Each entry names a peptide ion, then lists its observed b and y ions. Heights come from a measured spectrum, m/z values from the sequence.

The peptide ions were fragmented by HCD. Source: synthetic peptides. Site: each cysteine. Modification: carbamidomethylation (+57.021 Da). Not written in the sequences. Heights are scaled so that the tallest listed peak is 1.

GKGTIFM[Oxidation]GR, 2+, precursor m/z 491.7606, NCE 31
175.119|0.053 y1
186.124|0.526 b2
232.140|0.049 y2
243.145|0.054 b3
344.193|0.057 b4
379.176|0.060 y3
457.277|0.027 b5
463.250|0.163 y8++
526.244|0.341 y4
604.345|0.006 b6
639.328|0.241 y5
740.376|0.206 y6
797.397|1.000 y7

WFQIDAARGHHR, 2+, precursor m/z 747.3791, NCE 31
175.119|0.888 y1
312.178|0.104 y2
334.155|0.080 b2
402.720|1.000 y7++
449.237|0.045 y3
460.234|0.040 y8++
462.214|0.167 b3
506.258|0.172 y4
516.776|0.040 y9++
580.805|0.156 y10++
654.339|0.107 y11++
660.323|0.105 b11++
690.325|0.098 b5
804.434|0.156 y7
919.461|0.044 y8
988.500|0.048 b8
1032.545|0.041 y9
1045.521|0.043 b9
1182.580|0.161 b10
1319.639|0.522 b11

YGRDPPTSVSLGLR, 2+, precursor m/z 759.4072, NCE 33
175.119|0.146 y1
221.092|0.020 b2
288.203|0.008 y2
345.224|0.020 y3
377.193|0.118 b3
437.706|0.006 b8++
458.309|0.017 y4
465.274|0.016 y9++
487.241|0.009 b9++
492.220|0.951 b4
513.801|0.169 y10++
530.757|0.020 b10++
545.341|0.047 y5
589.273|0.007 b5
615.809|0.014 b12++
644.409|0.021 y6
649.365|0.016 y12++
677.875|0.016 y13++
686.326|0.004 b6
731.441|0.031 y7
787.373|0.012 b7
832.489|0.024 y8
874.405|0.017 b8
929.541|0.099 y9
973.474|0.031 b9
1026.594|1.000 y10
1060.506|0.035 b10
1141.621|0.048 y11
1173.590|0.026 b11
1230.611|0.039 b12
1343.695|0.040 b13

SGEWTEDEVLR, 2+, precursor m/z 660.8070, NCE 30
145.061|0.166 b2
175.119|0.111 y1
274.103|0.285 b3
288.203|0.098 y2
387.271|0.080 y3
431.219|0.021 y7++
460.183|0.102 b4
516.314|0.120 y4
524.259|0.047 y8++
561.230|0.037 b5
631.341|0.280 y5
690.273|0.007 b6
760.384|0.493 y6
861.431|1.000 y7
1047.510|0.458 y8
1176.553|0.018 y9